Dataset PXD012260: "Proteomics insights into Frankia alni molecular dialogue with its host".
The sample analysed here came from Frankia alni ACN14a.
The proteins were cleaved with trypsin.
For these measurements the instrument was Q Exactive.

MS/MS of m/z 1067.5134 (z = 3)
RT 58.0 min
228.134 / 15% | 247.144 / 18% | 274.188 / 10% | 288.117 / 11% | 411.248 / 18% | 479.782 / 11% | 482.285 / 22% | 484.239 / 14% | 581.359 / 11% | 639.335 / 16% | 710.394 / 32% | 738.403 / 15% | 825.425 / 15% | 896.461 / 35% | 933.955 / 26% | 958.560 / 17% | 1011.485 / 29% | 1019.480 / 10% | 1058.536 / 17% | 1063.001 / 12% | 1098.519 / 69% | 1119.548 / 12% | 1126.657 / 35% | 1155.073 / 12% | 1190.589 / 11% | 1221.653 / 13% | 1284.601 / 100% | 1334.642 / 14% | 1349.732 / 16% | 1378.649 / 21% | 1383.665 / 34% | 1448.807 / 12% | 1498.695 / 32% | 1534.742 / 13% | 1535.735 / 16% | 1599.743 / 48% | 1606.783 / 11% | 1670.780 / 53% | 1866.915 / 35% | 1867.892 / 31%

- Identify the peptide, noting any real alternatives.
  FVGETTWAALSGNPVATDVWSDADEVAHVR, 0.99

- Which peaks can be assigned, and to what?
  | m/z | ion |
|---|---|
| 247.144 | b2 |
| 274.188 | y2 |
| 411.248 | y3 |
| 482.285 | y4 |
| 484.239 | int. PVATD |
| 581.359 | y5 |
| 710.394 | y6 |
| 825.425 | y7 |
| 896.461 | y8 |
| 933.955 | y17^2 |
| 1011.485 | y9 |
| 1019.480 | y19^2 |
| 1058.536 | b10-H2O |
| 1063.001 | y20^2 |
| 1098.519 | y10 |
| 1119.548 | y21^2 |
| 1155.073 | y22^2 |
| 1190.589 | y23^2 |
| 1284.601 | y11 |
| 1334.642 | b13 |
| 1383.665 | y12 |
| 1498.695 | y13 |
| 1599.743 | y14 |
| 1670.780 | y15 |
| 1866.915 | y17 |
Probable co-eluting peptide: QVIDTQVQEQLIVELYSK [z=2] - b2 228.134, y5 639.335, y6 738.403, y11 1349.732, y12 1448.807